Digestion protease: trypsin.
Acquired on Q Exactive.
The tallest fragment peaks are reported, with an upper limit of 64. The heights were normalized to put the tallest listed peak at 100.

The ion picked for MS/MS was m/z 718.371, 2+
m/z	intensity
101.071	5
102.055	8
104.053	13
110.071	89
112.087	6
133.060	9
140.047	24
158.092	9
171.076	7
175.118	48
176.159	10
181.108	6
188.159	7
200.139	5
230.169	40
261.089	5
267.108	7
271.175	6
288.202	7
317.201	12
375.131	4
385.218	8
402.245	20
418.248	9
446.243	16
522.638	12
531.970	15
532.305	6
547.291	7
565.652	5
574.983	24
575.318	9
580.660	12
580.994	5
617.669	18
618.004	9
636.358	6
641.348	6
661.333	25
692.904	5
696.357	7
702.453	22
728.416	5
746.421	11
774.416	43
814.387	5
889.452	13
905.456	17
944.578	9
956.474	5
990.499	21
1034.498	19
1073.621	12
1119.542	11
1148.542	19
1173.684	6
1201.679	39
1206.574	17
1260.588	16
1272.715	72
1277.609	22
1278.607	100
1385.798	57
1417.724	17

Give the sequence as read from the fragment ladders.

Precursor neutral mass is 1434.727 Da (m/z 718.371, charge state 2+).

y ions: C-terminus first, starting mass water plus a proton (19.018):
y1 175.118: +156.100 = R
y2 288.202: +113.084 = L/I
y3 402.245: +114.043 = N
y ion 889.452: +487.207 = an open gap
y ion 990.499: +101.047 = T
y ion 1119.542: +129.043 = E
Delta mass, final y ion to intact peptide (MH+): 316.19 = S with the terminal +229.16

b series, read from the N-terminus, beginning at a proton (1.007):
b1 317.201: +316.194 = S with the terminal +229.16
b2 446.243: +129.042 = E
b3 547.291: +101.048 = T
b ion 661.333: +114.042 = a gap consistent with N, or G + G
b ion 774.416: +113.083 = L/I
b ion 905.456: +131.040 = M
b ion 1034.498: +129.042 = E
b ion 1148.542: +114.044 = N
Taking water and the last b ion from MH+ leaves 269.18 = perhaps L/I + R (order unknown)

Sequence with mass gaps: [+229.1629]-SET[114.042]LMENLR. Any L could be I.

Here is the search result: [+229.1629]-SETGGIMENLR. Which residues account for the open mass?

GG weighs 114.043, for the gap of 114.042.
The whole peptide comes to 1434.734 Da, against 1434.727 measured.

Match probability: 99%
Annotation:
175.118  y_1+
288.202  y_2+
402.245  y_3+
889.452  y_8+
990.499  y_9+
1119.542  y_10+
317.201  b_1+
446.243  b_2+
547.291  b_3+
661.333  b_5+
774.416  b_6+
905.456  b_7+
1034.498  b_8+
1148.542  b_9+
158.092  y_1-NH3+
271.175  y_2-NH3+
385.218  y_3-NH3+
418.248  a_2+
746.421  a_6+
375.131  int(MEN)
102.055  imm E
104.053  imm M
112.087  imm R-NH3
230.169  cleaved tag